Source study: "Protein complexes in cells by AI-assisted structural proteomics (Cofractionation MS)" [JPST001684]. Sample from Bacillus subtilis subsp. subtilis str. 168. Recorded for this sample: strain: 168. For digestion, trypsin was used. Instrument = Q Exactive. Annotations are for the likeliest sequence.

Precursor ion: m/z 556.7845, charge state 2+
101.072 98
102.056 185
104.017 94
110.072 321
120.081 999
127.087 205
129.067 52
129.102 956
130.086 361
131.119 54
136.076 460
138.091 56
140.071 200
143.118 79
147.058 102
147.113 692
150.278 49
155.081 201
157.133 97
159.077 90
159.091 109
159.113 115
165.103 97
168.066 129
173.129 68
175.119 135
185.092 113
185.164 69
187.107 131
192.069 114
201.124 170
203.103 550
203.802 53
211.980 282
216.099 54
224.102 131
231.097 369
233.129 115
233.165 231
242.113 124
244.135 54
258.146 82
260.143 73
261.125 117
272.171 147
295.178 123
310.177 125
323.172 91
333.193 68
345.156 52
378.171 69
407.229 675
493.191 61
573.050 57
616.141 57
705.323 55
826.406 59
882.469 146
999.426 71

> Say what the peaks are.
ion	m/z
imm. Q	101.07
imm. E	102.06
imm. F	120.08
y1-H2O	129.10
y1-NH3	130.09
imm. Y	136.08
y1	147.11
internal SI-CO	173.13
internal SI	201.12
a2	203.10
internal QS	216.10
b2	231.10
internal PY-CO	233.13
internal PY	261.13
y2	310.18
b3	378.17
y3	407.23
y7	882.47

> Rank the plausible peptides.
TEFQSIPYK
Estimated confidence: 99%

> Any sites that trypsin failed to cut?
Missed cleavages: none.